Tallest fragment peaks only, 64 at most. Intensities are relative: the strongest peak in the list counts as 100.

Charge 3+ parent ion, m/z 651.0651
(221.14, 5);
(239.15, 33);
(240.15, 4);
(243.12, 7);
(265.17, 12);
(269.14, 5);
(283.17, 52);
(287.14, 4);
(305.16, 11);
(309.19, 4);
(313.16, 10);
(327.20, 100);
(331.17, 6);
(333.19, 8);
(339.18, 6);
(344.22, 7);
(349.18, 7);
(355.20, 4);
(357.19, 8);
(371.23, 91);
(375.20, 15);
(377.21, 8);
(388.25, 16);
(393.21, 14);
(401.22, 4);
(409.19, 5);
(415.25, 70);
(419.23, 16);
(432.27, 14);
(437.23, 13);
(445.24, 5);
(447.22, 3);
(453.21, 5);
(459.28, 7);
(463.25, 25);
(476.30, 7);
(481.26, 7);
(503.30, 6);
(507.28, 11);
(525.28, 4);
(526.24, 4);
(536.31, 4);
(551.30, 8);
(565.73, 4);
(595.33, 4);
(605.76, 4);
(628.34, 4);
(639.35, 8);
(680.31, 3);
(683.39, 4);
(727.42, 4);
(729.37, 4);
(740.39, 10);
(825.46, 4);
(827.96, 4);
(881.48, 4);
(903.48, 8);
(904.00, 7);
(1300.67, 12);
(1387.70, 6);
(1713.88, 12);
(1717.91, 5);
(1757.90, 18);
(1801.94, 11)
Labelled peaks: no ion series assigned
Possible sequences: no confident match

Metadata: Organism(s): Rattus norvegicus. The sample: material: mesenteric artery; extract: anti-acetylated tubulin immunoprecipitation, trypsin and Glu-C digest. The peptides come from proteins digested with trypsin. Instrument: timsTOF Pro. Fragment masses are of low resolution, good to about 0.5 m/z.